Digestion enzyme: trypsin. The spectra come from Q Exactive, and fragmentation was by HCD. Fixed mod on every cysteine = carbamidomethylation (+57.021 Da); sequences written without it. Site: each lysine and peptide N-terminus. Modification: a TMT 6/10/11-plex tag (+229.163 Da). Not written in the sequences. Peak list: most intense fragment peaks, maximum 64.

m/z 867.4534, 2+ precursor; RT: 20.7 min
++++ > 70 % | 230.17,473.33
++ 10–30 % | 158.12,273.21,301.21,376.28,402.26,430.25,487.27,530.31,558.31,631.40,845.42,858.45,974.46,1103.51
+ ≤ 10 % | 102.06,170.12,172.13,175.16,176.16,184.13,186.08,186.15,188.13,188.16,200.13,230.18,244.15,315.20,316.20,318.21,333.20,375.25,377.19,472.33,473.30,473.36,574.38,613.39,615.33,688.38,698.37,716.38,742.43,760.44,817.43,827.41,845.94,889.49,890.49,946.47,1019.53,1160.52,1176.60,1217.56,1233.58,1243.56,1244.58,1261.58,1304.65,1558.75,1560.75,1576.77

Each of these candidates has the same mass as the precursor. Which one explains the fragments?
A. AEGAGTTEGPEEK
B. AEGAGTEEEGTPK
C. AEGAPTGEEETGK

Option B. The b and y ions that match come to 11 for A, 19 for B and 7 for C.

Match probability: 99%
Peaks accounted for: imm. E at 102.06 | tag ion at 230.17 | a1 at 273.21 | b1 at 301.21 | y1 at 376.28 | a2 at 402.26 | b2 at 430.25 | y2 at 473.33 | b3 at 487.27 | a4 at 530.31 | b4 at 558.31 | y3 at 574.38 | y4-H2O at 613.39 | b5 at 615.33 | y4 at 631.40 | a6 at 688.38 | b6-H2O at 698.37 | b6 at 716.38 | y5-H2O at 742.43 | y5 at 760.44 | a7 at 817.43 | b7-H2O at 827.41 | b7 at 845.42 | precursor-H2O++ at 858.45 | y6 at 889.49 | y6 M+1 at 890.49 | a8 at 946.47 | b8 at 974.46 | b9 at 1103.51 | b10 at 1160.52 | y9 at 1176.60 | a11 at 1233.58 | b11-H2O at 1243.56 | b11 at 1261.58 | y11 at 1304.65